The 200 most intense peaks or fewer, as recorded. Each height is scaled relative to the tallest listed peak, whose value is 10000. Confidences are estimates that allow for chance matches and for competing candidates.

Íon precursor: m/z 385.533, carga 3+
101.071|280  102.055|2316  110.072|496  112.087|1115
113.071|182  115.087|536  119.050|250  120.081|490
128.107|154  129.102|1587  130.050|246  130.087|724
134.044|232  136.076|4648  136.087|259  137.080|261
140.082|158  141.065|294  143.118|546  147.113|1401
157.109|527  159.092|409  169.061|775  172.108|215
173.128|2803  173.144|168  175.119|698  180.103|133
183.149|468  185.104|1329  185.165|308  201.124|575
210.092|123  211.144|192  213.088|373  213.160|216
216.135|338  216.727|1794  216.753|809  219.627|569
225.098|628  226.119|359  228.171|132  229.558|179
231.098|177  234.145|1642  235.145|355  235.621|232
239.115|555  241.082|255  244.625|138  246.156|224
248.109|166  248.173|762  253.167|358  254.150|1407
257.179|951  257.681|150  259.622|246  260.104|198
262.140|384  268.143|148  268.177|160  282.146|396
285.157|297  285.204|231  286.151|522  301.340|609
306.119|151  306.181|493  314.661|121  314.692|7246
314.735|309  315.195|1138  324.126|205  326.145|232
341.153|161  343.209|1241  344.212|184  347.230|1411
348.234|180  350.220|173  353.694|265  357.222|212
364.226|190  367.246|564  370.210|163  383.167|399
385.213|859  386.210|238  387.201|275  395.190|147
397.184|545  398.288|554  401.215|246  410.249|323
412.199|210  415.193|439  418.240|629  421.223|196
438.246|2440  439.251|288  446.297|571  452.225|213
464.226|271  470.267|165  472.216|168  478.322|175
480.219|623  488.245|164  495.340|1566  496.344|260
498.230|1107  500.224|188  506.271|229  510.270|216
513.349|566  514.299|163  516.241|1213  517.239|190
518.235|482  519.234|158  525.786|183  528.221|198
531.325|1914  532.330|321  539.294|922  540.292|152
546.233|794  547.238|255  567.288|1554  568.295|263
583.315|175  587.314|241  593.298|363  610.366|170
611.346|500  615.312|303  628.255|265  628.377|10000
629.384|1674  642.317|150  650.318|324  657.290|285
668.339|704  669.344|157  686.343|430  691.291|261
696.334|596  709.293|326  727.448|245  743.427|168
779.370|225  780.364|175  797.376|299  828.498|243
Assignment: SHTGYYVLSK - high
Theoretical neutral mass: 1153.5768 Da | Cleavages seen: 8 of 9 | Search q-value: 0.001 | From protein: A-type potassium channel modulatory protein DPP6 (Dpp6, Q9Z218) | Organism: Mus musculus | Cleavage: one end was not made by the enzyme | Residues whose order the peaks leave open: S1-H2
Identified fragments: 147.11: y1, 234.15: y2, 347.23: y3, 446.30: y4, 225.10: b2, 326.15: b3, 383.17: b4, 546.23: b5, 709.29: b6, 129.10: y1-H2O, 130.09: y1-NH3, 216.14: y2-H2O, 528.22: b5-H2O, 452.23: b8-H2O++, 518.24: a5, 110.07: immonium H, 136.08: immonium Y, 137.08: immonium Y M+1, 348.23: y3 M+1, 519.23: a5 M+1, 547.24: b5 M+1

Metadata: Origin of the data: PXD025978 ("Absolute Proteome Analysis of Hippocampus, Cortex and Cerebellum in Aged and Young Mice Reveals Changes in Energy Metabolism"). Species sampled: Mus musculus. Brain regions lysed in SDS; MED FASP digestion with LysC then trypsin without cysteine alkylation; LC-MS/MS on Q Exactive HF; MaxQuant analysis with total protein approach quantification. Sample conditions: strain: C57BL/10J; extract: SDS lysate, MED FASP LysC and trypsin digest. Proteins were proteolysed with trypsin. Tandem mass spectra were obtained on Q Exactive HF by means of HCD fragmentation.